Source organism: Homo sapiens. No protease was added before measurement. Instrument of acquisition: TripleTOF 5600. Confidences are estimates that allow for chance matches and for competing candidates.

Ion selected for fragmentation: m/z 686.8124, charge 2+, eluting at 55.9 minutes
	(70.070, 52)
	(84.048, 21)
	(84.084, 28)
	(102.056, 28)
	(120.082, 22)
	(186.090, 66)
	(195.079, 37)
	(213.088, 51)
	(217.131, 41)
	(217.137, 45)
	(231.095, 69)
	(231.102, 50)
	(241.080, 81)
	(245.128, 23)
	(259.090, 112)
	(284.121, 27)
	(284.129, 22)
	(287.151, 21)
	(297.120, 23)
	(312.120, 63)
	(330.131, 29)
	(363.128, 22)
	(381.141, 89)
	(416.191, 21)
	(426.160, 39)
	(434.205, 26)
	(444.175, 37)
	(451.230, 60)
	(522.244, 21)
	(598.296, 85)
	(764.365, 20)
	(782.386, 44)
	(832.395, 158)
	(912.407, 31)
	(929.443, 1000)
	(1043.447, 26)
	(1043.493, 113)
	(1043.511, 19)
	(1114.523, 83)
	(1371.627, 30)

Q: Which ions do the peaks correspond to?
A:
451.230	y3 +REF
598.296	y4 +F
832.395	y6 +FS
929.443	y7 +P
1043.493	y8 +N
522.244	y8^2
1114.523	y9 +A
259.090	b2 +EE
330.131	b3 +A
444.175	b4 +N
434.205	y3-NH3
912.407	y7-NH3
241.080	b2-H2O
312.120	b3-H2O
426.160	b4-H2O
102.056	a1
231.095	a2
217.131	int. PF-CO
245.128	int. PF
764.365	int. PFSFRE
120.082	immonium F

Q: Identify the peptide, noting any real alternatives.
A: EEANPFSFREF 0.99

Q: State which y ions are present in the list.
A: y3, y4, y6, y7, y8 and y9.

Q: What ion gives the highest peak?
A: m/z 929.443 represents y7, namely the last 7 residues (PFSFREF), charge 1+.